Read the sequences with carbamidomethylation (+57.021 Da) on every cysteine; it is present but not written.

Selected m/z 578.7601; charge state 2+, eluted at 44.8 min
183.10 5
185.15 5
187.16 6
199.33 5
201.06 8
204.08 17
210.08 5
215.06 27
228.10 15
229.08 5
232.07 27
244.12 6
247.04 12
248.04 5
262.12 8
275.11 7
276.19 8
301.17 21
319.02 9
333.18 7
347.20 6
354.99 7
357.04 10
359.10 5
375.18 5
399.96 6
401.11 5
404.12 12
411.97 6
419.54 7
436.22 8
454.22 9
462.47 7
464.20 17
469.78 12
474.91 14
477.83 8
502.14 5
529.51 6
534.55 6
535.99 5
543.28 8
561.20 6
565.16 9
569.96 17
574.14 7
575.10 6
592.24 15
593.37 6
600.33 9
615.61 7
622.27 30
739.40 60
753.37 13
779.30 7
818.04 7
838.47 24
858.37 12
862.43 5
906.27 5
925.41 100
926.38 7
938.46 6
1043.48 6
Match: ACSVFQMADK
Chance of being right: 99%
Chemical formula: C48H77N13O16S2; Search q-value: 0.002; From protein: Antiviral innate immune response receptor RIG-I (Rigi, Q6Q899); Organism: Mus musculus; Order not shown by the fragments: D9-K10
Peak labels:
183.10 5 none
185.15 5 none
187.16 6 none
199.33 5 none
201.06 8 none
204.08 17 a2
210.08 5 none
215.06 27 b2-NH3
228.10 15 none
229.08 5 none
232.07 27 b2
244.12 6 y2-H2O
247.04 12 none
248.04 5 none
262.12 8 y2
275.11 7 none
276.19 8 none
301.17 21 b3-H2O
319.02 9 b3
333.18 7 y3
347.20 6 none
354.99 7 none
357.04 10 none
359.10 5 none
375.18 5 none
399.96 6 none
401.11 5 none
404.12 12 none
411.97 6 none
419.54 7 none
436.22 8 none
454.22 9 y8-H2O++
462.47 7 none
464.20 17 y4
469.78 12 none
474.91 14 none
477.83 8 none
502.14 5 none
529.51 6 none
534.55 6 none
535.99 5 none
543.28 8 y9++
561.20 6 none
565.16 9 b5
569.96 17 precursor-H2O++
574.14 7 none
575.10 6 none
592.24 15 y5
593.37 6 y5 13C
600.33 9 none
615.61 7 none
622.27 30 none
739.40 60 y6
753.37 13 none
779.30 7 none
818.04 7 none
838.47 24 y7
858.37 12 none
862.43 5 none
906.27 5 none
925.41 100 y8
926.38 7 y8 13C
938.46 6 none
1043.48 6 none

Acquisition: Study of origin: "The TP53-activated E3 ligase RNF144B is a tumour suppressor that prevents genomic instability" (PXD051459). Species: Mus musculus. Conditions of this sample: material: oncogene-expressing (E1A, HRas G12V) mouse embryonic fibroblasts; genotype: Rnf144b knockdown (shRNA); medium: DMEM with 10% FBS. The peptides come from proteins digested with trypsin. Mass spectrometer: Orbitrap Eclipse. Fragmentation method: HCD. Expect fragment mass errors of up to 0.5 m/z.